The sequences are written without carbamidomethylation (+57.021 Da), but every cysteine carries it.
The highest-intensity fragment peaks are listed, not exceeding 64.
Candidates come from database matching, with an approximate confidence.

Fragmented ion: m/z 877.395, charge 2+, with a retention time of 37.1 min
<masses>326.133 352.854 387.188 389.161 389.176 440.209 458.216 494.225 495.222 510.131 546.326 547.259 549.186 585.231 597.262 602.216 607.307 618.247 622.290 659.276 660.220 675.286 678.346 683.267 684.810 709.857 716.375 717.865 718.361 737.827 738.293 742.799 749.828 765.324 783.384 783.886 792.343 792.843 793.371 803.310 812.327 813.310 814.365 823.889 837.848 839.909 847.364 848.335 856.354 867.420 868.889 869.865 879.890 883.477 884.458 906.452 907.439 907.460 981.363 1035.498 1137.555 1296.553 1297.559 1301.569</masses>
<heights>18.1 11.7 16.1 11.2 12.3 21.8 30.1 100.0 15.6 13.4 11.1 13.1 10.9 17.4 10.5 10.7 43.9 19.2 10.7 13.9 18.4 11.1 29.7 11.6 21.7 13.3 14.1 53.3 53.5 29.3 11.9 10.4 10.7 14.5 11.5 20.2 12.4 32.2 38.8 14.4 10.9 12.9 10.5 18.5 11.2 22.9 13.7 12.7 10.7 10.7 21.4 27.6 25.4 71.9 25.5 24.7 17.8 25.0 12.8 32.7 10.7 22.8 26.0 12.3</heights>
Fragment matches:
- 387.188: b4
- 389.176: y3-H2O
- 440.209: b5-H2O
- 458.216: b5
- 494.225: y4
- 607.307: y5
- 618.247: b6
- 678.346: y6
- 792.343: y14²⁺
- 793.371: y7
- 848.335: b8
- 868.889: prec-NH3²⁺
- 906.452: y8
- 907.460: y8 iso1
- 1035.498: y9
- 1296.553: y11
- 1297.559: y11 iso1
Candidate: AVSEACTEIDAISMEK
How sure: secure
Could also be: none found
PTMs: only the fixed ones; Backbone bonds with an ion: 10 of 15; Neutral mass: 1752.775 Da

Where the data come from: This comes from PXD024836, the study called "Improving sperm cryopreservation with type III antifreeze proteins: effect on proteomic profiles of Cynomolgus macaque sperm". Sample conditions: organism: Macaca fascicularis; material: sperm. Digestion: trypsin. MS/MS acquired on timsTOF Pro.